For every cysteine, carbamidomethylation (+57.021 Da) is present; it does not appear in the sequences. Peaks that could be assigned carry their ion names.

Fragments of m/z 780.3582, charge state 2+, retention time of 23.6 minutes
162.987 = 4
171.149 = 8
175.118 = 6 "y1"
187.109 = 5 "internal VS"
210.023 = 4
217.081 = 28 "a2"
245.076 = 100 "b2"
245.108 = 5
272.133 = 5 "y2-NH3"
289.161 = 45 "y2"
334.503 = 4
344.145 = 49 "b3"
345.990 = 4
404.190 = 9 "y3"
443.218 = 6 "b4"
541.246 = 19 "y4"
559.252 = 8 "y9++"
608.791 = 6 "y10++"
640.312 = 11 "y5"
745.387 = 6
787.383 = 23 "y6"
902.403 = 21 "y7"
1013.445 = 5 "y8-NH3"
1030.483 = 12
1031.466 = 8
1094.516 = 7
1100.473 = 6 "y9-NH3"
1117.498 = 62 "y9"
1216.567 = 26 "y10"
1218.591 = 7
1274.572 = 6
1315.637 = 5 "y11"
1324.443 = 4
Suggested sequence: DEVVSQDFVHDNR (0.99)
Modified residues: none | Chemical formula: C65H98N20O25 | Calculated mass: 1558.7012 Da | Precursor error: +0.4 ppm | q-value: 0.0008 | Termini: one end was not made by the enzyme

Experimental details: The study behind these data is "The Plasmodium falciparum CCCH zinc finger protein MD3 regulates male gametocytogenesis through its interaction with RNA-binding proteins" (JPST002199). The sample: organism: Plasmodium falciparum. Digest: trypsin. Fragmentation type: HCD.